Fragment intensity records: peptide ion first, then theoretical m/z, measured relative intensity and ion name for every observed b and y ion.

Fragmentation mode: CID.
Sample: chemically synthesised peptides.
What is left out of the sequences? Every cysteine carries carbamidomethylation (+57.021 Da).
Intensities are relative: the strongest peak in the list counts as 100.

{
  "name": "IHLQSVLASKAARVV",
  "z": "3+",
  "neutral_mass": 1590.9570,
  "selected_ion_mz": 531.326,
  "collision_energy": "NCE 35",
  "mz": [1341.821,1228.737,1148.679,1100.679,1077.641,1013.647,949.547,914.578,862.515,801.494,791.477,737.946,730.457,688.412,678.393,671.414,643.425,614.872,610.362,579.325,574.843,550.843,539.324,515.330,507.327,475.277,457.793,444.293,401.251,396.242,373.256,365.732,364.234,322.216,290.166,258.169,251.150,217.155,187.132],
  "i": [1,1,1,2,1,1,3,3,3,5,4,1,8,1,4,100,5,32,1,1,2,7,1,21,2,2,4,7,6,2,2,5,10,2,1,1,31,1,1],
  "ann": ["y13","y12","b11","y11","b10","y10","b9","y9","b8","y8","b7","b14++","y7","b13++","b6","y13++","y6","y12++","b12++","b5","b11++","y11++","b10++","y5","y10++","b9++","y9++","y4","y8++","b7++","y3","y7++","b3","y6++","b5++","y5++","b2","y2","y3++"]
}

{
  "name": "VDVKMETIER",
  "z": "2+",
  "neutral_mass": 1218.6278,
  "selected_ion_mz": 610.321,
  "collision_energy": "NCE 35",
  "mz": [1120.567,1045.523,1005.540,916.481,906.471,803.397,778.376,702.349,647.336,573.307,560.787,523.265,518.293,503.273,453.739,442.266,417.246,402.202,389.692,324.172,314.171,304.162,287.157,215.103,175.119],
  "i": [1,1,2,1,8,1,42,2,12,5,9,1,7,100,13,2,2,1,1,1,1,1,1,1,1],
  "ann": ["y9","b9","y8","b8","y7","b7","y6","b6","y5","b5","y9++","b9++","y4","y8++","y7++","b4","y3","b7++","y6++","y5++","b3","y2","b5++","b2","y1"]
}

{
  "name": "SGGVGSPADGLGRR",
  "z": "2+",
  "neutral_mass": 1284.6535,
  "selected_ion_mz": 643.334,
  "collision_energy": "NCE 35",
  "mz": [1141.607,1111.549,1084.586,985.517,955.448,928.496,898.427,841.464,785.342,744.411,728.321,673.374,613.294,599.818,571.307,558.347,556.278,542.797,542.257,501.326,493.262,464.752,445.204,421.236,388.242,358.172,331.220,301.151,202.082],
  "i": [1,4,1,1,1,1,1,2,1,1,30,2,4,2,4,100,2,3,3,1,5,2,6,2,1,1,1,1,1],
  "ann": ["y12","b13","y11","y10","b12","y9","b11","y8","b10","y7","b9","y6","b8","y13++","y12++","y5","b13++","y11++","b7","y4","y10++","y9++","b6","y8++","y3","b5","y2","b4","b3"]
}

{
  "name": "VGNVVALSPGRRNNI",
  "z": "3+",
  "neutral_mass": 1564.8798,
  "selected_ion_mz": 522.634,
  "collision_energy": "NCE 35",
  "mz": [913.496,894.504,837.483,826.464,740.430,733.913,717.900,705.402,672.390,660.878,653.398,648.381,603.857,549.312,540.314,513.794,469.277,457.252,413.736,370.208,365.209,360.188,336.699,271.140,246.145,157.097],
  "i": [1,1,1,1,2,25,1,25,1,1,3,17,2,100,3,18,11,19,4,24,1,1,1,12,1,1],
  "ann": ["y8","b10","b9","y7","b8","y14++","b14++","y13++","y5","b13++","b7","y12++","b12++","y10++","b6","y9++","b5","y8++","y7++","b4","y6++","y3","y5++","b3","y2","b2"]
}

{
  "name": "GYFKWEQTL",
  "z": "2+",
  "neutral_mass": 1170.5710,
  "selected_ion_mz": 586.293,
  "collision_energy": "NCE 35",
  "mz": [1040.484,951.493,939.436,811.377,804.425,682.335,676.330,520.745,496.255,490.251,476.250,470.222,368.160,361.208,233.150,221.092],
  "i": [16,14,26,19,9,7,11,100,11,11,10,11,10,10,13,6],
  "ann": ["b8","y7","b7","b6","y6","b5","y5","b8++","b4","y4","y7++","b7++","b3","y3","y2","b2"]
}

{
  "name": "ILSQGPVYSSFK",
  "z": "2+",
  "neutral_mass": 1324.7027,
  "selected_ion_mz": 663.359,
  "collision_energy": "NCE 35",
  "mz": [1212.626,1179.604,1099.542,1032.536,1012.510,945.504,884.451,858.472,827.430,730.377,695.409,631.309,606.817,596.340,550.275,506.759,499.287,468.245,442.266,414.219,381.213,314.207,294.181,227.175],
  "i": [2,2,100,1,17,2,80,6,40,1,3,15,17,1,71,5,9,17,7,2,5,6,2,15],
  "ann": ["y11","b11","y10","b10","y9","b9","y8","b8","y7","y6","b7","y5","y11++","b6","y10++","y9++","b5","y4","b4","y7++","y3","b3","y2","b2"]
}

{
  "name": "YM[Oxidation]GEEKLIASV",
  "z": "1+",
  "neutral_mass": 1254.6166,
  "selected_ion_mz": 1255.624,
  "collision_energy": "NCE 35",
  "mz": [1138.545,1092.561,1051.513,980.476,945.525,888.504,867.392,759.461,754.308,630.419,626.213,502.324,497.170],
  "i": [46,2,78,100,8,5,42,7,14,8,7,1,3],
  "ann": ["b10","y10","b9","b8","y9","y8","b7","y7","b6","y6","b5","y5","b4"]
}

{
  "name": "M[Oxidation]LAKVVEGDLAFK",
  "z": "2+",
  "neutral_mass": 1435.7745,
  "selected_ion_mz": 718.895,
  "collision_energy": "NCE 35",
  "mz": [1290.676,1289.746,1176.662,1143.608,1105.625,1072.571,977.530,959.487,878.462,844.460,787.438,779.393,658.396,650.351,645.842,645.377,593.329,588.835,572.308,559.327,553.316,536.789,489.269,480.247,478.302,460.259,439.735,394.223,390.200,365.218,332.164,294.181,261.127],
  "i": [13,2,24,20,36,6,85,42,100,2,16,33,13,40,4,3,5,20,6,27,9,9,1,7,57,10,1,1,1,13,25,20,24],
  "ann": ["b12","y12","y11","b11","y10","b10","y9","b9","y8","b8","b7","y7","b6","y6","b12++","y12++","y5","y11++","b11++","b5","y10++","b10++","y9++","b9++","y4","b4","y8++","b7++","y7++","y3","b3","y2","b2"]
}

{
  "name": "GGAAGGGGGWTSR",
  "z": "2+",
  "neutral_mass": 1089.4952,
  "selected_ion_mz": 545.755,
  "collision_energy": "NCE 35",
  "mz": [1033.481,976.460,916.391,905.422,834.385,829.359,777.364,728.311,720.342,663.321,606.299,549.278,542.232,517.244,488.733,485.210,453.215,428.189,417.696,389.186,371.167,363.199,332.164,314.146,262.151,257.124,186.087,175.119],
  "i": [1,1,2,7,100,5,53,11,33,22,15,1,1,7,16,3,44,6,3,1,13,22,1,15,7,14,9,1],
  "ann": ["y12","y11","b12","y10","y9","b11","y8","b10","y7","y6","y5","y4","b9","y12++","y11++","b8","y10++","b7","y9++","y8++","b6","y3","y6++","b5","y2","b4","b3","y1"]
}

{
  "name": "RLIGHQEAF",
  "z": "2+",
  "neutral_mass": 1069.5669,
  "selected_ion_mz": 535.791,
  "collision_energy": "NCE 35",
  "mz": [914.473,905.495,834.458,801.389,705.415,688.305,631.283,577.357,494.225,453.251,440.298,417.733,401.198,383.277,366.166,353.211,344.656,316.145,289.182,270.192,237.123,166.086],
  "i": [1,1,3,2,9,4,1,23,4,100,3,71,1,6,1,17,1,1,1,2,3,3],
  "ann": ["y8","b8","b7","y7","b6","y6","y5","b5","y4","b8++","b4","b7++","y7++","b3","y3","b6++","y6++","y5++","b5++","b2","y2","y1"]
}

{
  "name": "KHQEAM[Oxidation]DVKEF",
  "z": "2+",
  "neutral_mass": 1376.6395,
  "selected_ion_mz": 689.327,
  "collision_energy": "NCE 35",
  "mz": [1249.552,1212.568,1112.493,1083.525,984.434,955.430,856.362,855.392,784.355,741.335,637.319,625.280,606.788,594.299,556.750,542.266,523.262,522.292,492.721,478.219,428.199,423.224,394.220,371.171,319.163,295.129,266.161],
  "i": [10,1,1,11,1,10,1,1,1,1,1,2,100,1,1,22,1,1,1,5,1,1,1,1,1,3,1],
  "ann": ["y10","b10","y9","b9","y8","b8","b7","y7","y6","b6","y5","y10++","b10++","b5","y9++","b9++","b4","y4","y8++","b8++","y7++","y3","b3","b6++","y5++","y2","b2"]
}

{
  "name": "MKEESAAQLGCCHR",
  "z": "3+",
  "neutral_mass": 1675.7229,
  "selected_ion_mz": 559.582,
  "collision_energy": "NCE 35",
  "mz": [1205.529,1159.510,1072.478,1045.498,1001.440,988.477,930.403,875.393,802.345,773.348,751.813,747.334,709.301,689.261,683.283,676.297,644.780,632.239,605.260,603.268,580.258,536.742,523.253,518.228,501.224,494.742,472.209,465.705,438.200,401.676,389.185,374.171,345.134,338.652,316.623,312.178,303.134,260.143,236.608,195.096,175.119],
  "i": [1,1,1,1,1,1,2,6,10,19,3,3,100,25,1,3,18,7,1,1,9,3,2,2,3,2,4,1,2,5,5,1,4,1,1,1,1,8,1,1,1],
  "ann": ["b11","y10","y9","b10","y8","b9","y7","b8","y6","y13++","b13++","b7","y12++","y5","b12++","b6","y11++","y4","b5","b11++","y10++","y9++","b10++","b4","y8++","b9++","y3","y7++","b8++","y6++","b3","b7++","y5++","b6++","y4++","y2","b5++","b2","y3++","b3++","y1"]
}

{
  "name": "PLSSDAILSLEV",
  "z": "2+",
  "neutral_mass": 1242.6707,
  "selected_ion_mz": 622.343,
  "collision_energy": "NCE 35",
  "mz": [1126.599,997.556,946.509,884.472,797.440,684.356,673.413,571.272,560.329,500.235,447.245,360.213,298.176,247.129,211.144],
  "i": [27,15,5,33,91,98,16,50,100,31,37,32,2,10,3],
  "ann": ["b11","b10","y9","b9","b8","b7","y6","b6","y5","b5","y4","y3","b3","y2","b2"]
}

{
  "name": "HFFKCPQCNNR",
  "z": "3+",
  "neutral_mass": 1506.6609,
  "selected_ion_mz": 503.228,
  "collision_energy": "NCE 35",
  "mz": [1076.472,948.377,945.440,817.381,788.347,720.329,691.294,685.808,667.282,612.274,610.260,563.235,560.298,553.239,538.740,474.692,473.224,432.203,409.194,403.205,394.677,360.668,346.151,289.162,285.135,282.121,280.653,175.119],
  "i": [1,11,1,1,35,2,4,100,3,91,1,16,3,1,8,11,7,5,1,5,26,7,2,2,35,1,1,2],
  "ann": ["y8","y7","b7","b6","y6","b5","y5","y10++","b10++","y9++","b9++","y4","b4","b8++","y8++","y7++","b7++","b3","b6++","y3","y6++","b5++","y5++","y2","b2","y4++","b4++","y1"]
}